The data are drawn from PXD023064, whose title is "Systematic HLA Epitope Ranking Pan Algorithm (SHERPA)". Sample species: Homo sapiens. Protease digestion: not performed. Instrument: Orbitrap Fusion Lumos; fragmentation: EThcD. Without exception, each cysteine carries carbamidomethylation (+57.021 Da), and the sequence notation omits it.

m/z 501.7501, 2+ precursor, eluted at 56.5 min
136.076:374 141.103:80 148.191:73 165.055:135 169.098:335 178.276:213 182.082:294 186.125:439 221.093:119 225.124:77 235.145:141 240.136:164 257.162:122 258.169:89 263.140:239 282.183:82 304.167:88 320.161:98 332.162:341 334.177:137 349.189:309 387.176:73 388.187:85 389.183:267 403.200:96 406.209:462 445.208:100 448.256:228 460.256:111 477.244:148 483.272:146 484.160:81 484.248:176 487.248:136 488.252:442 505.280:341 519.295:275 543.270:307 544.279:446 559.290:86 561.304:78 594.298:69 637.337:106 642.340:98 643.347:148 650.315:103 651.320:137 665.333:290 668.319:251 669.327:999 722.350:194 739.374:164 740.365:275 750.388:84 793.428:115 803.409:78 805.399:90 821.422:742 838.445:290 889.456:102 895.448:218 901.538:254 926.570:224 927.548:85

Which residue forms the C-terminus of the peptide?
It is tyrosine (Y).

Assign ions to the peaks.
182.082 y1 +Y; 669.327 y6; 740.365 y7 +A; 263.140 b2 +YV; 334.177 b3 +A; 665.333 b6 +PAY; 722.350 b7 +G; 821.422 b8 +V; 448.256 c4; 519.295 c5 +A; 739.374 c7 +YG; 838.445 c8 +V; 320.161 y3-H2O; 803.409 b8-H2O; 235.145 a2; 637.337 a6; 793.428 a8; 240.136 APA internal; 332.162 PAY internal; 389.183 PAYG internal; 403.200 APAY internal; 488.252 PAYGV internal; 136.076 imm. Y

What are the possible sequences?
YVAPAYGVY (confidence 99%)

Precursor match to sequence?
Against the calculated m/z of 501.7502, the error is -0.2 ppm.

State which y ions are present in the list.
y1, y6 and y7.